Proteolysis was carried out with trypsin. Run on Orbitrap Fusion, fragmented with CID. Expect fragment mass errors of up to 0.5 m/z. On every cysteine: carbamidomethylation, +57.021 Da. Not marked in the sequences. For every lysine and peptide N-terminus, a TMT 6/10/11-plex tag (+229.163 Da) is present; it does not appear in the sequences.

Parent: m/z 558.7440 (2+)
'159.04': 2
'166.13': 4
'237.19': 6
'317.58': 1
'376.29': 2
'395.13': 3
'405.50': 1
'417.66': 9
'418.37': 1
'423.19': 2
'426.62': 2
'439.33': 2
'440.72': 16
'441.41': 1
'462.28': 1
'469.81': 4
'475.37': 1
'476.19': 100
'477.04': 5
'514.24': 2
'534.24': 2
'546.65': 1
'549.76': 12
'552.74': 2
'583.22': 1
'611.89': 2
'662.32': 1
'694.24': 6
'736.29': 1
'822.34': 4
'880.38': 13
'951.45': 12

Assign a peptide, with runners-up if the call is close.
CGSCWAF - near certain

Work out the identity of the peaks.
166.13 is y1, 237.19 is y2, 423.19 is y3, 534.24 is b3, 549.76 is prec-H2O^2, 694.24 is b4, 880.38 is b5, 951.45 is b6

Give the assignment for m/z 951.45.
m/z 951.45 is assigned as b6, that is, the first 6 residues (CGSCWA), charge 1+.

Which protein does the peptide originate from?
Cathepsin L2 (PAPYR_2255, A0ABQ8URS4), residues 1437 to 1443 (shared; other genes: 8).

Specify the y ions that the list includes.
y1, y2 and y3.

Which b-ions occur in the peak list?
b3, b4, b5 and b6.